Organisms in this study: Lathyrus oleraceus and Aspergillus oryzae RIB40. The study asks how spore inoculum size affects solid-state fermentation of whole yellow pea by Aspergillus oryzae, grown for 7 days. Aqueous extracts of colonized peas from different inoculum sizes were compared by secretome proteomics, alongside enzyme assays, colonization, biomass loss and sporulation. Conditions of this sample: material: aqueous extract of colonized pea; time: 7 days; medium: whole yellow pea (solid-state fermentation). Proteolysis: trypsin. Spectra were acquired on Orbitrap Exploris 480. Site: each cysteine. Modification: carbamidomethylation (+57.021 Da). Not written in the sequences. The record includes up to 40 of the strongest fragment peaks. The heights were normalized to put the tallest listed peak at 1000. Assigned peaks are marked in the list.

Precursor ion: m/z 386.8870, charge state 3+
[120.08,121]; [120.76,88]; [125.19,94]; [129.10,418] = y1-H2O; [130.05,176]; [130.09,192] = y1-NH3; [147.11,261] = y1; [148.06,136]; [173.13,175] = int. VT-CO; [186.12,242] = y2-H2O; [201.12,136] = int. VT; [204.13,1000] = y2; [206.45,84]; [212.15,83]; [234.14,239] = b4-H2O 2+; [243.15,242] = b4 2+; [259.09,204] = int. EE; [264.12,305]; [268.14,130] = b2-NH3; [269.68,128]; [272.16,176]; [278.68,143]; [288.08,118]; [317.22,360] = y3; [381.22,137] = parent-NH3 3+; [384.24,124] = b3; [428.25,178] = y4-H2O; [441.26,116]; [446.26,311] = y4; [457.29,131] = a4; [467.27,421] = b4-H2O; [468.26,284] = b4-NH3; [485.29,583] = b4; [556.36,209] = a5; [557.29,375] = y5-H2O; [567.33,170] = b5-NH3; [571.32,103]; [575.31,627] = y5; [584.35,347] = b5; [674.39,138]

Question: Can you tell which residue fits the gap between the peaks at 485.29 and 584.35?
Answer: Measured gap 99.06 versus residue mass 99.07: a match to valine (V).

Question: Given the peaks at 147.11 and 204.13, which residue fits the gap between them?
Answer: Gap: 57.02 | Match: glycine (G) | Residue mass: 57.02

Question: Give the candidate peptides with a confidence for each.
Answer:
1. QRVTVEEIGK (prob. 99%)

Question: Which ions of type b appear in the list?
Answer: b3, b4 and b5.